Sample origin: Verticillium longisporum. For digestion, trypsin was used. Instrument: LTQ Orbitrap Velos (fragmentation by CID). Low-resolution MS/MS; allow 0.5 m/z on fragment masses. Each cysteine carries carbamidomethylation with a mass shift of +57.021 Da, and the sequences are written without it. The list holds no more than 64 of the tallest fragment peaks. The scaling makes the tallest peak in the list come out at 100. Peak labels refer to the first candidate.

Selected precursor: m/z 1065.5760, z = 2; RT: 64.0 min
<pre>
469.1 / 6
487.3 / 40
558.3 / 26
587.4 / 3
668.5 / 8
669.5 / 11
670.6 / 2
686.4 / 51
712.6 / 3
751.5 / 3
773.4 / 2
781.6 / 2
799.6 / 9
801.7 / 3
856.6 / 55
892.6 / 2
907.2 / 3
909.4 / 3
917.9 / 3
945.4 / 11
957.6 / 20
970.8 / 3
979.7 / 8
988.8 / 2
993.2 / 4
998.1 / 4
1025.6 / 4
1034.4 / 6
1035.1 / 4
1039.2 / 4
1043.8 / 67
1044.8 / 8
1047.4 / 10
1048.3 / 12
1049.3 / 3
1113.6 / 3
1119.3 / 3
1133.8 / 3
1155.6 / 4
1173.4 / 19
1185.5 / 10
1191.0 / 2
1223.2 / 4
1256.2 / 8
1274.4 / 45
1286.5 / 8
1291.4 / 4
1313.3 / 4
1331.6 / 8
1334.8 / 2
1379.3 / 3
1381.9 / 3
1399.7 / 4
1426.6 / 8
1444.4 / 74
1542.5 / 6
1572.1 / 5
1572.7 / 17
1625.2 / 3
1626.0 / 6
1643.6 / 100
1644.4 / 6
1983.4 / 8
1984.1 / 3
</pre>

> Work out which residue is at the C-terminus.
Lysine, i.e. K.

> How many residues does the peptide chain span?
It has 21 residues.

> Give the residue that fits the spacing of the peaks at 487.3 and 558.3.
Subtraction gives 71.0, which matches the residue mass of alanine (A) (71.0).

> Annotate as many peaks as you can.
{"469.1": "y4-H2O", "487.3": "y4", "558.3": "y5", "686.4": "y6", "799.6": "y7", "856.6": "y8", "945.4": "b10", "957.6": "y9", "1155.6": "b12-H2O", "1173.4": "b12", "1185.5": "y11", "1274.4": "b13", "1286.5": "y12", "1331.6": "b14", "1399.7": "y13", "1426.6": "b15-H2O", "1444.4": "b15", "1572.7": "b16", "1643.6": "b17", "1644.4": "b17 M+1", "1984.1": "b20"}

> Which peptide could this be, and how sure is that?
  SAAAAVLFLTDITGIQAPENK | 99%

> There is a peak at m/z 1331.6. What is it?
The peak at m/z 1331.6 is b14: the first 14 residues (SAAAAVLFLTDITG), charge 1+.

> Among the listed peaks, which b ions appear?
b10, b12, b13, b14, b15, b16, b17 and b20.